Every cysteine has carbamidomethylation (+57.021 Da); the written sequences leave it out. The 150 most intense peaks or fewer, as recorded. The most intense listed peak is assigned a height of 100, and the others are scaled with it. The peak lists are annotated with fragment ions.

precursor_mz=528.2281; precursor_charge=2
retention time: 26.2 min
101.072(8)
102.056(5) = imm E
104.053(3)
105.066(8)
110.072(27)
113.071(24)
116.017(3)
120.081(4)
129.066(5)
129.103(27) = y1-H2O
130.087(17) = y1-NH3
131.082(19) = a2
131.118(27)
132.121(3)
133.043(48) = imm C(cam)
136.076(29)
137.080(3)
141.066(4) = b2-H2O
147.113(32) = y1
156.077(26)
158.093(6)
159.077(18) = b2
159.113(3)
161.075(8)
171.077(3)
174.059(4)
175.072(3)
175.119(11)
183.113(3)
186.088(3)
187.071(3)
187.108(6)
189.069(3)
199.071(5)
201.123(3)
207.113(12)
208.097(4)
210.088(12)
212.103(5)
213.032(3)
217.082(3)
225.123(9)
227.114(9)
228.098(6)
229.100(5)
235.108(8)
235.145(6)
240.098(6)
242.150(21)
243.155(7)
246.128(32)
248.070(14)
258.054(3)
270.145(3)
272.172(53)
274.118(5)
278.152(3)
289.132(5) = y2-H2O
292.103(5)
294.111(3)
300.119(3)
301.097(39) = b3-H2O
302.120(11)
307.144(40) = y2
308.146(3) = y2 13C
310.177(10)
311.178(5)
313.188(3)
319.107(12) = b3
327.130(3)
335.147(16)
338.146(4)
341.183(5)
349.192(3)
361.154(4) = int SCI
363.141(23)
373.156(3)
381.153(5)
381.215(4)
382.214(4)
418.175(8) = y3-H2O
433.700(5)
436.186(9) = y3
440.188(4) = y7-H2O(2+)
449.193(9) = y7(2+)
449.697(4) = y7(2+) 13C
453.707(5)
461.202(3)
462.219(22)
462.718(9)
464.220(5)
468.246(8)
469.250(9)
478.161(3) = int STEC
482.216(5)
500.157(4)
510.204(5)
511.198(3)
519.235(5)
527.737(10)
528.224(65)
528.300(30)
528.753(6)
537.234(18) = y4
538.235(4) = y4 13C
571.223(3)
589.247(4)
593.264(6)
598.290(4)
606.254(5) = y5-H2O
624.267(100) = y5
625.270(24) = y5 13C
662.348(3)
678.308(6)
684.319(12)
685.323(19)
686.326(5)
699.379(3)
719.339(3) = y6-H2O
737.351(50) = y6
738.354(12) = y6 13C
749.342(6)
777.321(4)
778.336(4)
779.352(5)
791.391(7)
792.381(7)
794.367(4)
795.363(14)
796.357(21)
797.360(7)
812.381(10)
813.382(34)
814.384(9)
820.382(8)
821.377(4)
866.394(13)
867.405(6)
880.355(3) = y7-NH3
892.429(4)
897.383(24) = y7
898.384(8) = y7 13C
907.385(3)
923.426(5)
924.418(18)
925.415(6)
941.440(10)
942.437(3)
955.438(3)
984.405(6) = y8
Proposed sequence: ASCISTECK, very strong, 99%
Modified residues: only the fixed ones | Explained intensity: 35% | Backbone bonds with an ion: 8 of 8 | Protein match: Serine/threonine-protein kinase MRCK alpha (CDC42BPA, A0A8V0Z5T3) | Protein's organism: Gallus gallus | Order taken from the database: none
Apparently also in the isolation window: IQQSESAYK (2+, m/z 527.27): b2 242.150, y2 310.177, y3 381.215, y4 468.246, y6 684.319, y7 812.381

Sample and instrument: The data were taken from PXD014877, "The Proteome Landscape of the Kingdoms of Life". The sample: organism: Gallus gallus; fraction: high-pH fraction 7. The proteins underwent trypsin digestion. Instrument: Q Exactive (fragmentation by HCD).